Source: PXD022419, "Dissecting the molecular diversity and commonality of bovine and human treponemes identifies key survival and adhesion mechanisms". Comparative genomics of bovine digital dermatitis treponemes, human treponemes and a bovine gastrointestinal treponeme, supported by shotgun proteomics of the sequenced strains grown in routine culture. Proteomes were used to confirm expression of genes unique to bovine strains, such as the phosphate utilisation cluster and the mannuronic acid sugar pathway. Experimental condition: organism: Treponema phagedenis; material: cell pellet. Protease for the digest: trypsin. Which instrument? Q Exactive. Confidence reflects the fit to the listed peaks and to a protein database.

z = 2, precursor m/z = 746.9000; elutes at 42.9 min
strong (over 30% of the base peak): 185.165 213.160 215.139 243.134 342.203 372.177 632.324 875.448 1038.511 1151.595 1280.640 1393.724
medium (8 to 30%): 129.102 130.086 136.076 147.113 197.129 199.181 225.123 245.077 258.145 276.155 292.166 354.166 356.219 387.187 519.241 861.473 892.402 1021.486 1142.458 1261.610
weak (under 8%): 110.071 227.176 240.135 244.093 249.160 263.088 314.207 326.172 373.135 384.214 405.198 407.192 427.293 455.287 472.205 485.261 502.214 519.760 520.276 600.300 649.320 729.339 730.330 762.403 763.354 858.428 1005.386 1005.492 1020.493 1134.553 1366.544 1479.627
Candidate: VLEIYKDINEEK
Reliability: confident
Alternative assignments: n/a
PTMs: none | Elemental formula: C67H109N15O23 | Error: +2.3 ppm | Backbone bonds with an ion: 10 of 11 | Source protein: Mannonate dehydratase (uxuA, A0A0B7H3E3) | Residues: 169-180 | Observed mass: 1491.785 Da | Residues the ladder does not order: K6-D7
Fragment annotation: 1038.511 -> y(8); 185.165 -> a(2); 213.160 -> b(2); 1280.640 -> y(10); 875.448 -> y(7); 342.203 -> b(3); 243.134 -> internal LE; 1151.595 -> y(9); 632.324 -> y(5); 215.139 -> internal LE-CO; 1393.724 -> y(11); 129.102 -> y(1)-H2O; 225.123 -> internal LE-H2O; 258.145 -> y(2)-H2O; 519.241 -> y(4); 276.155 -> y(2); 147.113 -> y(1); 136.076 -> Imm-Y; 130.086 -> y(1)-NH3; 356.219 -> internal LEI; 292.166 -> internal YK; 861.473 -> b(7); 387.187 -> y(3)-H2O; 1021.486 -> y(8)-NH3; 519.760 -> y(8)++; 858.428 -> y(7)-NH3; 455.287 -> b(4); 729.339 -> y(6)-H2O; 427.293 -> a(4); 244.093 -> internal NE; 472.205 -> internal DINE; 407.192 -> internal YKD; 405.198 -> y(3); 520.276 -> internal IYKD; 730.330 -> y(6)-NH3; 502.214 -> y(4)-NH3; 373.135 -> internal NEE; 1020.493 -> y(8)-H2O; 314.207 -> a(3)